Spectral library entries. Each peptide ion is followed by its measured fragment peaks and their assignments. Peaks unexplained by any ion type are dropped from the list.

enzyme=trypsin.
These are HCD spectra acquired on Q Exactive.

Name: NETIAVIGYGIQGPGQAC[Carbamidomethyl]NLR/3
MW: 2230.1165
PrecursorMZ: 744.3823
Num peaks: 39
155.08 14 int. GP
171.11 17 int. AV
175.12 32 y1+
185.13 10 int. IA
186.09 14 int. QG
187.14 14 int. TI-CO
193.10 15 int. GY-CO
215.14 14 int. TI
216.10 28 a2+
221.09 13 int. GY
226.08 29 b2-H2O+
228.13 9 int. NL
244.09 64 b2+
278.11 22 int. GYG
283.14 15 int. QGP
286.18 16 int. TIA
288.20 20 y2+
299.17 11 int. GIQ
327.13 62 b3-H2O+
340.16 10 int. QGPG
345.14 24 b3+
385.22 9 y3-NH3+
391.20 17 int. IGYG
402.25 14 y3+
440.21 24 b4-H2O+
458.23 37 b4+
511.25 13 b5-H2O+
529.26 23 b5+
562.28 25 y4+
610.32 17 b6-H2O+
628.33 14 b6+
633.31 44 y5+
761.37 13 y6+
818.39 19 y7+
915.45 60 y8+
972.47 100 y9+
1083.50 18 y10-NH3+
1100.53 36 y10+
1270.63 12 y12+
Probability: 99%